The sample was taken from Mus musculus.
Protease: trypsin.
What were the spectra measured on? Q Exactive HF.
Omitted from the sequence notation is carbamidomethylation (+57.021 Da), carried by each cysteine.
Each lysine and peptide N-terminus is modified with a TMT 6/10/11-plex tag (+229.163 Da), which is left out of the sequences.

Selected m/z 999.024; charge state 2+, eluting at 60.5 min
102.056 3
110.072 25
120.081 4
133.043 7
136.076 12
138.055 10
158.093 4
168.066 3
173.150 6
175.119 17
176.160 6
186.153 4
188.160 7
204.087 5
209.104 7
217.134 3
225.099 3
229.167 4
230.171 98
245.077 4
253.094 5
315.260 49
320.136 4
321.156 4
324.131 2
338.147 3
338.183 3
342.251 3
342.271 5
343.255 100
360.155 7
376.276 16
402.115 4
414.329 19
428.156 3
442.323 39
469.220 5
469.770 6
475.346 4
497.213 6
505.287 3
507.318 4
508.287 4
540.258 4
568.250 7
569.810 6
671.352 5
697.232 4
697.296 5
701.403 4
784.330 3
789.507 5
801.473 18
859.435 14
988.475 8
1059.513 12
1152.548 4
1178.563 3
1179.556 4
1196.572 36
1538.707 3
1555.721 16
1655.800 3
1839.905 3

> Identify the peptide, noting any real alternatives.
1. LVPFDHAESTYGLYR, probability 99%

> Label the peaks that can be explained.
| m/z | ion |
|---|---|
| 343.255 | b1 |
| 230.171 | tag ion |
| 315.260 | a1 |
| 442.323 | b2 |
| 1196.572 | y10 |
| 110.072 | immonium H |
| 414.329 | a2 |
| 801.473 | b5 |
| 175.119 | y1 |
| 1555.721 | y13 |
| 859.435 | y7 |
| 1059.513 | y9 |
| 136.076 | immonium Y |
| 988.475 | y8 |
| 568.250 | int PFDHA |
| 360.155 | int PFD |
| 209.104 | int HA |
| 569.810 | b8(2+) |
| 497.213 | int PFDH |
| 697.296 | int PFDHAE |
| 671.352 | y5 |
| 253.094 | int DH |
| 120.081 | immonium F |
| 158.093 | y1-NH3 |
| 321.156 | y2-NH3 |
| 508.287 | y4 |
| 320.136 | int HAE-H2O |
| 1179.556 | y10-H2O iso1 |
| 1178.563 | y10-H2O |
| 338.147 | int HAE |
| 505.287 | b7(2+) |
| 225.099 | int DH-CO |
| 1538.707 | y13-NH3 |
| 102.056 | immonium E |
| 338.183 | y2 |
| 324.131 | int DHA |

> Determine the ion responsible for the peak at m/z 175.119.
Ion y1 is the peak at m/z 175.119: the last residue (R), charge 1+.